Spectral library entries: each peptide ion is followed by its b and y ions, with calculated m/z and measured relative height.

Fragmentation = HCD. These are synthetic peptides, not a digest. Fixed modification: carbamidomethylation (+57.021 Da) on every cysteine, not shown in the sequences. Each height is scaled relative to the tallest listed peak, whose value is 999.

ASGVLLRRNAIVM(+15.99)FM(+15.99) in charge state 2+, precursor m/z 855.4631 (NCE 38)
- {159.076, 68} (b2)
- {166.053, 999} (y1)
- {216.098, 101} (b3)
- {313.122, 324} (y2)
- {315.166, 168} (b4)
- {427.272, 72} (b8++)
- {428.250, 99} (b5)
- {484.293, 201} (b9++)
- {519.812, 149} (b10++)
- {541.334, 102} (b6)
- {576.354, 167} (b11++)
- {625.888, 178} (b12++)
- {697.436, 98} (b7)
- {1250.769, 91} (b12)

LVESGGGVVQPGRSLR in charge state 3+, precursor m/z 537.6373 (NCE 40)
- {175.119, 696} (y1)
- {213.160, 671} (b2)
- {288.203, 65} (y2)
- {294.682, 6} (y5++)
- {343.209, 271} (y6++)
- {375.235, 132} (y3)
- {407.238, 142} (y7++)
- {456.772, 297} (y8++)
- {506.307, 82} (y9++)
- {534.817, 163} (y10++)
- {563.328, 212} (y11++)
- {588.358, 15} (y5)
- {591.839, 437} (y12++)
- {635.355, 903} (y13++)
- {685.410, 169} (y6)
- {699.876, 999} (y14++)
- {749.410, 142} (y15++)
- {813.469, 43} (y7)
- {912.537, 51} (y8)
- {1011.606, 7} (y9)
- {1068.627, 16} (y10)
- {1125.649, 6} (y11)
- {1182.670, 9} (y12)
- {1269.702, 6} (y13)

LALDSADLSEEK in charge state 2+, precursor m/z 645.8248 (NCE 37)
- {147.113, 653} (y1)
- {185.128, 999} (b2)
- {276.155, 194} (y2)
- {405.198, 232} (y3)
- {492.230, 394} (y4)
- {605.314, 426} (y5)
- {720.341, 258} (y6)
- {791.378, 142} (y7)
- {878.410, 457} (y8)
- {993.437, 418} (y9)
- {1106.521, 260} (y10)
- {1177.558, 145} (y11)

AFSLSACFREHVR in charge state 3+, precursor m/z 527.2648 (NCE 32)
- {175.119, 44} (y1)
- {219.113, 95} (b2)
- {274.187, 6} (y2)
- {306.145, 33} (b3)
- {348.699, 2} (y5++)
- {411.246, 19} (y3)
- {419.229, 4} (b4)
- {422.233, 7} (y6++)
- {502.248, 15} (y7++)
- {506.261, 1} (b5)
- {537.767, 60} (y8++)
- {540.289, 7} (y4)
- {581.283, 305} (y9++)
- {637.825, 176} (y10++)
- {681.341, 999} (y11++)
- {754.875, 48} (y12++)
- {1161.558, 1} (y9)

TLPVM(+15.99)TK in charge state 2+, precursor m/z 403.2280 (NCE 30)
- {147.113, 278} (y1)
- {215.139, 238} (b2)
- {296.162, 726} (y5++)
- {395.196, 286} (y3)
- {494.264, 150} (y4)
- {591.317, 999} (y5)
- {659.343, 53} (b6)